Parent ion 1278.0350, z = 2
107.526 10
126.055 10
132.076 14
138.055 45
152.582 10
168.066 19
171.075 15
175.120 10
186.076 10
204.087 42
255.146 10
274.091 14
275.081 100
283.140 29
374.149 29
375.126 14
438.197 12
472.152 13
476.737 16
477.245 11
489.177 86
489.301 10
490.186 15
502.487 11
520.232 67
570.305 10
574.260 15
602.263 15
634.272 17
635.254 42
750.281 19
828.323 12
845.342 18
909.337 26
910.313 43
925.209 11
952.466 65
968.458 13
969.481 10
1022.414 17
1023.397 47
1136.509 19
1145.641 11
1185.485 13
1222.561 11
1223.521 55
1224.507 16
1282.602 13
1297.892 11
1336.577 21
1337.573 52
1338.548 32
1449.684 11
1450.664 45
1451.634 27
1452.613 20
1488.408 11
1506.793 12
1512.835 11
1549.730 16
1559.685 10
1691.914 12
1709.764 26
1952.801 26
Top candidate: NC(+57.02)VDINEC(+57.02)VLNSLLC(+57.02)DN(+0.98)GQC(+57.02)R as its M+1 isotope
Estimated probability: 0.65
Other contenders: NC(+57.02)VDIN(+0.98)EC(+57.02)VLNSLLC(+57.02)DN(+0.98)GQC(+57.02)R (0.20); something unlisted (0.15)
The extra dalton could be deamidation or an isotope peak.
Organism: Mus musculus | Precursor neutral mass: 2554.055 Da (M+1 peak)
Peak labels, assuming the first:
| m/z | ion |
|---|---|
| 175.120 | y1 |
| 275.081 | b2 |
| 374.149 | b3 |
| 472.152 | b4-NH3 |
| 489.177 | b4 |
| 520.232 | y4 |
| 602.263 | b5 |
| 635.254 | y5 |
| 750.281 | y6 |
| 828.323 | b7-NH3 |
| 845.342 | b7 |
| 910.313 | y7 |
| 1023.397 | y8 |
| 1223.521 | y10 |
| 1337.573 | y11 |
| 1450.664 | y12 |
| 1549.730 | y13 |
| 1709.764 | y14 |
| 1952.801 | y16 |

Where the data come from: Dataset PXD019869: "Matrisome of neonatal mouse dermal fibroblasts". The sample was obtained from Mus musculus. Digest: trypsin. The data come from LTQ Orbitrap Velos.